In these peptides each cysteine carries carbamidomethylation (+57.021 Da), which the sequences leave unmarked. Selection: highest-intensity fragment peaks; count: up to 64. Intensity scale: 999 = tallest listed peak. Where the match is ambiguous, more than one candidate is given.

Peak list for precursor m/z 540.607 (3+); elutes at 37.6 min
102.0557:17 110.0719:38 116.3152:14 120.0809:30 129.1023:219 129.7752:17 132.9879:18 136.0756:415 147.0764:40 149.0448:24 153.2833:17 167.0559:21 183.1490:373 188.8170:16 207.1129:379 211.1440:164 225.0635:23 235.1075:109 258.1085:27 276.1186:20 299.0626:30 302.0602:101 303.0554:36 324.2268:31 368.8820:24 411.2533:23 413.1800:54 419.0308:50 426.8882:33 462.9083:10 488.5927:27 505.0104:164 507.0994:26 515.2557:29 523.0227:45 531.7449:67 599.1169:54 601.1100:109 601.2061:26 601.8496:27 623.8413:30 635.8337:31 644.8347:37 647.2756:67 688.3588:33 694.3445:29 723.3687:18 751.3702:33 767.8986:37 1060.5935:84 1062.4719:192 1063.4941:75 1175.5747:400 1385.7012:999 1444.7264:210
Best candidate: YAPIISAEKAYHEQ (prob. 0.99)
Modified residues: none; Elemental formula: C74H110N18O23; Bond coverage: 8 of 13; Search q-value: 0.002; Protein's organism: Homo sapiens; Neutral mass: 1618.799 Da
Annotated peaks:
102.0557 immonium E
110.0719 immonium H
136.0756 immonium Y
147.0764 y1
183.1490 PI-CO internal
207.1129 a2
211.1440 PI internal
235.1075 b2
258.1085 y2-H2O
276.1186 y2
324.2268 PII internal
413.1800 y3
531.7449 y9^2
635.8337 y11-H2O^2
644.8347 y11^2
647.2756 y5
1062.4719 y9
1175.5747 y10
1385.7012 y12

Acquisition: This sample is of Homo sapiens origin. Enzyme field: none; sample not digested. The peptides were measured on Q Exactive.